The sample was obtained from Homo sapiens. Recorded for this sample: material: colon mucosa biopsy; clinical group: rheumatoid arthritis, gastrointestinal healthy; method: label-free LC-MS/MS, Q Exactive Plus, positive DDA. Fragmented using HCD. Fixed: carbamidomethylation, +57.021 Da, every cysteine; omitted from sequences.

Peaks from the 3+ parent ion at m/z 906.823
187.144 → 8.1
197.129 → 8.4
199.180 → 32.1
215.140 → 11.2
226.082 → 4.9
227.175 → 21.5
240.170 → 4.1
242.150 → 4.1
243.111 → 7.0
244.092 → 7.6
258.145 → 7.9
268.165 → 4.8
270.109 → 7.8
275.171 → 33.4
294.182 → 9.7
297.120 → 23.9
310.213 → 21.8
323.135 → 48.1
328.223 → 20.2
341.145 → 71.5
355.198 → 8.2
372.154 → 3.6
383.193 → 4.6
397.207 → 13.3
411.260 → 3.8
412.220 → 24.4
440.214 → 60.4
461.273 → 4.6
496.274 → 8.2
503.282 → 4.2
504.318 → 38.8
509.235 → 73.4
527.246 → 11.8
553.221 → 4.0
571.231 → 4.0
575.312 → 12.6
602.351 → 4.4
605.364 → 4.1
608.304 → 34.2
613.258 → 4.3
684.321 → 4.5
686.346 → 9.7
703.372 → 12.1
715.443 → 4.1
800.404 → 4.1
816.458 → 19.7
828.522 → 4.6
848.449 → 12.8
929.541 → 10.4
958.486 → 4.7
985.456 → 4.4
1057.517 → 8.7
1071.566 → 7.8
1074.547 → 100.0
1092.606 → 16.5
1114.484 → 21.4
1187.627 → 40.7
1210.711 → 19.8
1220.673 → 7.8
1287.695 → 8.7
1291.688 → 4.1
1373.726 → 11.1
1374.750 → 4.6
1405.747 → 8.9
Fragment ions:
275.171  y2 +KQ
461.273  y4 +SV
575.312  y5 +N
703.372  y6 +Q
816.458  y7 +L
929.541  y8 +L
1092.606  y9 +Y
1220.673  y10 +Q
1291.688  y11 +A
1405.747  y12 +N
227.175  b2 +II
328.223  b3 +T
1071.566  b10
258.145  y2-17
686.346  y6-17
310.213  b3-18
199.180  a2
372.154  internal-QDQ
Proposed sequence: IITITGTQDQIQNAQYLLQNSVKQ selected as M+1 - 90%
Calculated mass: 2716.4396 Da
Share of listed intensity explained: 25%
Bond coverage: 13 of 23
Protein match: Heterogeneous nuclear ribonucleoprotein K (HNRNPK, P61978)
Position in protein: 434-457
Precursor neutral mass: 2717.447 Da (M+1 peak)